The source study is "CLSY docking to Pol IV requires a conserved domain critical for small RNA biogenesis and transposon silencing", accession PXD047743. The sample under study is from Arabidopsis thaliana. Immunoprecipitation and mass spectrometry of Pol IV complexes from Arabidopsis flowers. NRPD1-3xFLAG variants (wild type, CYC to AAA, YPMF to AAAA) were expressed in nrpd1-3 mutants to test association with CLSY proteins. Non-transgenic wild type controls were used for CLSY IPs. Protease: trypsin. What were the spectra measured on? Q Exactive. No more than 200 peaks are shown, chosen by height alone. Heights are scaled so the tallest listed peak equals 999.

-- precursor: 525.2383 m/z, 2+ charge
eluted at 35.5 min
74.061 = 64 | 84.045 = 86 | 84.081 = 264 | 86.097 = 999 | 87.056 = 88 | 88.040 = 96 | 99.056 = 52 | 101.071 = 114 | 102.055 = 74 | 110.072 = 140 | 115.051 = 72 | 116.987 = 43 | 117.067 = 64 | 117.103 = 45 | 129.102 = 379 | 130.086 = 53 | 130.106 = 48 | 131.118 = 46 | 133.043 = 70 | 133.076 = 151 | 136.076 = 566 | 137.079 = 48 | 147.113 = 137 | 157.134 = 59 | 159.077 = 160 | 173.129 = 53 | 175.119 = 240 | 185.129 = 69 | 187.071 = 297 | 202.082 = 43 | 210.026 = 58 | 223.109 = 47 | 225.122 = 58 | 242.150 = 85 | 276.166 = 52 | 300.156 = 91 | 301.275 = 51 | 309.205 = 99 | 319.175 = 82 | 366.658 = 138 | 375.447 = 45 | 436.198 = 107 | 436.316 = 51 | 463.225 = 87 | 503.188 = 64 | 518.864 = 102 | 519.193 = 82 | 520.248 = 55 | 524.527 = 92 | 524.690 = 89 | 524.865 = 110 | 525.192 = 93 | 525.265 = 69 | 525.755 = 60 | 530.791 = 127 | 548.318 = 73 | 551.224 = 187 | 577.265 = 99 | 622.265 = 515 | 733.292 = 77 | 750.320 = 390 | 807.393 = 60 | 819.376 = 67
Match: DALQADC[Carbamidomethyl]TR
Certainty: 99%
Chemical formula: C40H68N14O17S | Monoisotopic mass: 1048.4608 Da | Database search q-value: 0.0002
Peak labels: 74.06 immonium T, 84.05 immonium Q-NH3, 86.10 immonium L/I, 88.04 a1, 101.07 immonium Q, 133.04 immonium C(cam), 157.13 int AL-CO, 159.08 a2, 175.12 y1, 185.13 int AL, 187.07 b2, 242.15 int LQ, 276.17 y2, 300.16 b3, 366.66 y6-H2O(2+), 436.20 y3, 551.22 y4, 622.27 y5, 733.29 y6-NH3, 750.32 y6